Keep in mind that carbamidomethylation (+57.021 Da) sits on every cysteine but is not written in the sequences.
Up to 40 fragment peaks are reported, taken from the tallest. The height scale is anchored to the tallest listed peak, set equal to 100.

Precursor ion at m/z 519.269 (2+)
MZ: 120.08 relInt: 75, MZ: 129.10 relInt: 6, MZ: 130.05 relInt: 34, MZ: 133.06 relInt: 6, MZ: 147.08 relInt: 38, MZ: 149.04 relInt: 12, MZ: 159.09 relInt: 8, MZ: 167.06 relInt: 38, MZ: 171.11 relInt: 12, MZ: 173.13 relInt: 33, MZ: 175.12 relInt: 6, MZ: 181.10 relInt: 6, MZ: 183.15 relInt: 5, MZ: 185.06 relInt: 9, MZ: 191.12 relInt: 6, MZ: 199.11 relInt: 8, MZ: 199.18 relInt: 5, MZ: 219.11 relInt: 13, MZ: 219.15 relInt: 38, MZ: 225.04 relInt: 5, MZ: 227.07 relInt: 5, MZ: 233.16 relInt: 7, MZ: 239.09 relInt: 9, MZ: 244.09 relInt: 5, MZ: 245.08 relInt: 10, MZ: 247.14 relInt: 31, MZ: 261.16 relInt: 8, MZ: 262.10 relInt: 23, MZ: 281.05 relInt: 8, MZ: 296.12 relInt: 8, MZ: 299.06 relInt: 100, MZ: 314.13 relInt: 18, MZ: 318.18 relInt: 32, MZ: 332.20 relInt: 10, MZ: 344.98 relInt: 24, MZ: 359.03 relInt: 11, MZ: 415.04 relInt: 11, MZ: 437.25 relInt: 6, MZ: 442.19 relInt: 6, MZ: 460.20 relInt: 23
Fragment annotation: 147.08 is y1+ +Q, 262.10 is y2+ +D, 460.20 is y4+ +PT, 247.14 is b2+ +FV, 318.18 is b3+ +A, 130.05 is y1-NH3+, 244.09 is y2-H2O+, 245.08 is y2-NH3+, 442.19 is y4-H2O+, 219.15 is a2+, 171.11 is internal VA, 181.10 is internal PT-H2O, 191.12 is internal AF-CO, 199.11 is internal PT, 219.11 is internal AF, 233.16 is internal FL-CO, 261.16 is internal FL, 296.12 is internal PTD-H2O, 314.13 is internal PTD, 332.20 is internal AFL, 120.08 is Imm-F
Potential peptides:
1) FVAFLPTDQ (99%)
Bond coverage: 5 of 8 | Residues the ladder does not order: F1-V2, F4-L5, P6-T7

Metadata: The sample was taken from Synechococcus elongatus PCC 7942 = FACHB-805. Digestion enzyme: trypsin. What were the spectra measured on? Q Exactive.